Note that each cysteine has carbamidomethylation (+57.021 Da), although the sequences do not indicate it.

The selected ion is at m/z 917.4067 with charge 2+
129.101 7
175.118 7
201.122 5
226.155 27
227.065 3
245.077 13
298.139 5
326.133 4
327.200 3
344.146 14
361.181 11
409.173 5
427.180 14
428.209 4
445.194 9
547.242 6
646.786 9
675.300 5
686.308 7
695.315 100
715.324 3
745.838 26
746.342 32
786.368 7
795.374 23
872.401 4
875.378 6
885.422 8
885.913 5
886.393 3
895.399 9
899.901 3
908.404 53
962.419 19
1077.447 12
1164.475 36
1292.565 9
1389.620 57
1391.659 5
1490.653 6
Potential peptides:
- EDVTPKSDSEAQGEGER, 99%
Modified residues: none; Formula: C72H116N22O34; Monoisotopic mass: 1832.8024 Da; Matched intensity: 90%; Precursor neutral mass: 1832.799 Da
Explained peaks: 175.118 y1; 201.122 int VT; 226.155 int PK; 227.065 b2-H2O; 245.077 b2; 326.133 b3-H2O; 327.200 int TPK; 344.146 b3; 361.181 y3; 427.180 b4-H2O; 445.194 b4; 547.242 y5; 646.786 y12++; 675.300 y6; 686.308 y13-H2O++; 695.315 y13++; 745.838 y14++; 746.342 y7; 786.368 y15-H2O++; 795.374 y15++; 872.401 b8; 875.378 y8; 908.404 precursor-H2O++; 962.419 y9; 1077.447 y10; 1164.475 y11; 1292.565 y12; 1389.620 y13; 1490.653 y14

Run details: The sample: run type: standard. Fragmentation type: HCD. These are synthetic peptides, not a digest.